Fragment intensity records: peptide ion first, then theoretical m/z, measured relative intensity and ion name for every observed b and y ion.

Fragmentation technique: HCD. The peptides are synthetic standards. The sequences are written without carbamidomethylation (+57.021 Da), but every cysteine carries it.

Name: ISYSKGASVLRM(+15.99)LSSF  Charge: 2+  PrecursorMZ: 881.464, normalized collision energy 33
m/z=166.086 intensity=25 ion=y1
m/z=201.123 intensity=58 ion=b2
m/z=253.118 intensity=22 ion=y2
m/z=340.150 intensity=5 ion=y3
m/z=364.187 intensity=15 ion=b3
m/z=451.219 intensity=30 ion=b4
m/z=579.314 intensity=10 ion=b5
m/z=581.833 intensity=8 ion=b11++
m/z=636.335 intensity=22 ion=b6
m/z=655.350 intensity=15 ion=b12++
m/z=656.358 intensity=32 ion=y12++
m/z=699.874 intensity=25 ion=y13++
m/z=707.372 intensity=22 ion=b7
m/z=711.892 intensity=15 ion=b13++
m/z=755.408 intensity=18 ion=b14++
m/z=756.371 intensity=15 ion=y6
m/z=781.406 intensity=27 ion=y14++
m/z=794.404 intensity=8 ion=b8
m/z=798.924 intensity=10 ion=b15++
m/z=824.922 intensity=27 ion=y15++
m/z=869.455 intensity=22 ion=y7
m/z=893.473 intensity=5 ion=b9
m/z=968.523 intensity=18 ion=y8
m/z=1055.555 intensity=35 ion=y9
m/z=1126.593 intensity=25 ion=y10
m/z=1162.658 intensity=12 ion=b11
m/z=1183.614 intensity=100 ion=y11
m/z=1311.709 intensity=15 ion=y12
m/z=1398.741 intensity=18 ion=y13

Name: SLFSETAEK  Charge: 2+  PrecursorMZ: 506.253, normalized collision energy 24
m/z=147.113 intensity=2 ion=y1
m/z=201.123 intensity=54 ion=b2
m/z=276.155 intensity=1 ion=y2
m/z=347.193 intensity=2 ion=y3
m/z=348.192 intensity=7 ion=b3
m/z=406.195 intensity=30 ion=y7++
m/z=435.224 intensity=1 ion=b4
m/z=448.240 intensity=4 ion=y4
m/z=462.737 intensity=3 ion=y8++
m/z=577.283 intensity=6 ion=y5
m/z=664.315 intensity=36 ion=y6
m/z=665.314 intensity=8 ion=b6
m/z=811.383 intensity=100 ion=y7

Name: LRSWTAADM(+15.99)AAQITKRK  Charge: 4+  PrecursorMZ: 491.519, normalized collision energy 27
m/z=147.113 intensity=7 ion=y1
m/z=270.192 intensity=3 ion=b2
m/z=272.156 intensity=3 ion=b4++
m/z=303.214 intensity=2 ion=y2
m/z=322.679 intensity=8 ion=b5++
m/z=354.874 intensity=2 ion=y9+++
m/z=357.224 intensity=1 ion=b3
m/z=358.198 intensity=10 ion=b6++
m/z=387.253 intensity=1 ion=y6++
m/z=393.217 intensity=15 ion=y10+++
m/z=393.716 intensity=5 ion=b7++
m/z=416.896 intensity=29 ion=y11+++
m/z=422.772 intensity=12 ion=y7++
m/z=431.309 intensity=1 ion=y3
m/z=440.575 intensity=10 ion=y12+++
m/z=451.230 intensity=3 ion=b8++
m/z=458.290 intensity=31 ion=y8++
m/z=474.257 intensity=3 ion=y13+++
m/z=524.748 intensity=2 ion=b9++
m/z=531.808 intensity=43 ion=y9++
m/z=543.304 intensity=20 ion=b4
m/z=589.322 intensity=89 ion=y10++
m/z=617.328 intensity=4 ion=y16+++
m/z=624.840 intensity=100 ion=y11++
m/z=644.352 intensity=28 ion=b5
m/z=645.441 intensity=3 ion=y5
m/z=660.359 intensity=46 ion=y12++
m/z=710.882 intensity=5 ion=y13++
m/z=715.389 intensity=34 ion=b6
m/z=773.499 intensity=3 ion=y6
m/z=786.426 intensity=7 ion=b7
m/z=844.536 intensity=3 ion=y7
m/z=901.453 intensity=3 ion=b8
m/z=915.573 intensity=2 ion=y8

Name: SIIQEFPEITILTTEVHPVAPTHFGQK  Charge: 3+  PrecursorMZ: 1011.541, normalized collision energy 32
m/z=147.113 intensity=5 ion=y1
m/z=201.123 intensity=61 ion=b2
m/z=314.207 intensity=19 ion=b3
m/z=332.193 intensity=15 ion=y3
m/z=442.266 intensity=9 ion=b4
m/z=479.261 intensity=15 ion=y4
m/z=571.309 intensity=28 ion=b5
m/z=616.320 intensity=11 ion=y5
m/z=659.357 intensity=4 ion=y12++
m/z=717.368 intensity=4 ion=y6
m/z=718.377 intensity=7 ion=b6
m/z=774.402 intensity=4 ion=y14++
m/z=814.421 intensity=38 ion=y7
m/z=815.430 intensity=17 ion=b7
m/z=824.926 intensity=7 ion=y15++
m/z=881.468 intensity=14 ion=y16++
m/z=885.458 intensity=24 ion=y8
m/z=938.010 intensity=10 ion=y17++
m/z=984.526 intensity=6 ion=y9
m/z=988.534 intensity=22 ion=y18++
m/z=1045.076 intensity=8 ion=y19++
m/z=1081.579 intensity=100 ion=y10
m/z=1109.597 intensity=7 ion=y20++
m/z=1110.102 intensity=7 ion=b20++
m/z=1158.123 intensity=80 ion=y21++
m/z=1158.604 intensity=95 ion=b10
m/z=1218.638 intensity=36 ion=y11
m/z=1231.658 intensity=27 ion=y22++
m/z=1296.179 intensity=9 ion=y23++
m/z=1317.706 intensity=14 ion=y12
m/z=1446.749 intensity=7 ion=y13
m/z=1547.797 intensity=13 ion=y14
m/z=1648.844 intensity=22 ion=y15
m/z=1761.928 intensity=17 ion=y16
m/z=1875.012 intensity=4 ion=y17
m/z=1976.060 intensity=5 ion=y18